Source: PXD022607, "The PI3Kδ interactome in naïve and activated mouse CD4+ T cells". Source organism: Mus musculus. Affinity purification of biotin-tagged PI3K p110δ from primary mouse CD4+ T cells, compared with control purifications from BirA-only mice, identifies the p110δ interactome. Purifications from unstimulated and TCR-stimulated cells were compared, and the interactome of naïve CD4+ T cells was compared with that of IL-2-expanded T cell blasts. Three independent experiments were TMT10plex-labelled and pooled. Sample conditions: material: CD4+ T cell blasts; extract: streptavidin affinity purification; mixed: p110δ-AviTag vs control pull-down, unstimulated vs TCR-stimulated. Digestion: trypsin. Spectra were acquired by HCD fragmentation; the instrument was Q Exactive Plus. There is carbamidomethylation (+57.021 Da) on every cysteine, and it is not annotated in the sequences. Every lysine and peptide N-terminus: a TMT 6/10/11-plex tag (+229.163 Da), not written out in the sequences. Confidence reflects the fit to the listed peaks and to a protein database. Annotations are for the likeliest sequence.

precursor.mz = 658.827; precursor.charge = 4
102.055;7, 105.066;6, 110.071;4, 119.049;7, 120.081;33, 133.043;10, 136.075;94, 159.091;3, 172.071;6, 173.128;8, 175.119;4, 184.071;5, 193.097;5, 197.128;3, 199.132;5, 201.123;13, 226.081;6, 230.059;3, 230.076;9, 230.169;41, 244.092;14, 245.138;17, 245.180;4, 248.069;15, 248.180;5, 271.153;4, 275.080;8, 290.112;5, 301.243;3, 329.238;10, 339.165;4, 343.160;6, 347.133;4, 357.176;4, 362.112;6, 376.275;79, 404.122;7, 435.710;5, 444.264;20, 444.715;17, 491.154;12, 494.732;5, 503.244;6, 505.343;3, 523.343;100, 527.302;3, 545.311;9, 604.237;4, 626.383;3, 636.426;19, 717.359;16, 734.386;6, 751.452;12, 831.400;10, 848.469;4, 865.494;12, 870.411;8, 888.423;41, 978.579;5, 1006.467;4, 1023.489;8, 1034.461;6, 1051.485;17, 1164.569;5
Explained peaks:
Imm-E: 102.055
Imm-F: 120.081
Imm-C(cam): 133.043
Imm-Y: 136.075
GN internal: 172.071
IS-CO internal: 173.128
IS internal: 201.123
NE-H2O internal: 226.081
SC-H2O internal: 230.059
ND internal: 230.076
tag ion: 230.169
NE internal: 244.092
SC internal: 248.069
CN internal: 275.080
a1: 301.243
b1: 329.238
NEL-H2O internal: 339.165
LND internal: 343.160
NEL internal: 357.176
SCN internal: 362.112
y1: 376.275
CNE internal: 404.122
b2: 444.264
SCNE internal: 491.154
y2: 523.343
b3-H2O: 527.302
b3: 545.311
y3: 636.426
b5: 717.359
y4: 751.452
b6: 831.400
y5-NH3: 848.469
y5: 865.494
b7-H2O: 870.411
b7: 888.423
y6: 978.579
a8: 1023.489
b8-NH3: 1034.461
b8: 1051.485
b9: 1164.569
Putative peptide: VDTDGNGYISCNELNDLFK [firm, 99%]
Formula: C108[13C]8H180N26[15N]2O39S | Cleavages seen: 14 of 18 | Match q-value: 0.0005 | Protein: Plastin-2 (Lcp1, Q61233) | Position in protein: 21-39